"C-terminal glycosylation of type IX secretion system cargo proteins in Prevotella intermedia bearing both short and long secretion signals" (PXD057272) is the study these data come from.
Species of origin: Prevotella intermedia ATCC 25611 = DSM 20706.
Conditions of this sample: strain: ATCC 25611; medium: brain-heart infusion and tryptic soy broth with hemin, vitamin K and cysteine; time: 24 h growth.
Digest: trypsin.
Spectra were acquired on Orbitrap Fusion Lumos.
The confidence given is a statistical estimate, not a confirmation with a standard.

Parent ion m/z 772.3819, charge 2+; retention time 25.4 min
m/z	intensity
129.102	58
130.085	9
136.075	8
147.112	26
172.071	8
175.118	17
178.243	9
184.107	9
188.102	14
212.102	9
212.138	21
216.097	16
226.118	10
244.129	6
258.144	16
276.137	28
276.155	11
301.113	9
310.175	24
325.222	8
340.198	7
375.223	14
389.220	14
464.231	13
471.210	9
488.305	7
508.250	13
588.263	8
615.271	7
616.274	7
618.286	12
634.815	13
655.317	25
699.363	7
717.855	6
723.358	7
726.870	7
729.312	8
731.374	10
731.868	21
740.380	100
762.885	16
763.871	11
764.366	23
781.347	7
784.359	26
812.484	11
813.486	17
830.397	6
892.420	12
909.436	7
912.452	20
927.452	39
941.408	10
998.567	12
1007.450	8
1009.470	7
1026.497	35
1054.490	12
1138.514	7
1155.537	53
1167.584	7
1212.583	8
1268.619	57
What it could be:
1. M(ox)KLENKEFGFER - 99%
Modified residues: oxidation on M1 | Share of listed intensity explained: 44% | Cleavages seen: 8 of 11 | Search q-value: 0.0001 | Neutral mass: 1542.749 Da | Residues whose order the peaks leave open: M1-K2, G9-E11
Fragment matches: 175.118 -> y1; 508.250 -> y4; 655.317 -> y5; 784.359 -> y6; 912.452 -> y7; 1026.497 -> y8; 1155.537 -> y9; 1268.619 -> y10; 634.815 -> y10^2; 276.137 -> b2; 389.220 -> b3; 1009.470 -> y8-NH3; 1138.514 -> y9-NH3; 212.138 -> b2-CH4SO; 325.222 -> b3-CH4SO; 740.380 -> precursor-CH4SO^2; 763.871 -> precursor-NH3^2
Likely interfering peptide: NGEDKANPNLIVEK, 2+, precursor 770.90. Ions: 147.112 -> y1; 172.071 -> b2; 276.155 -> y2; 301.113 -> b3; 375.223 -> y3; 488.305 -> y4; 615.271 -> b6; 729.312 -> b7; 812.484 -> y7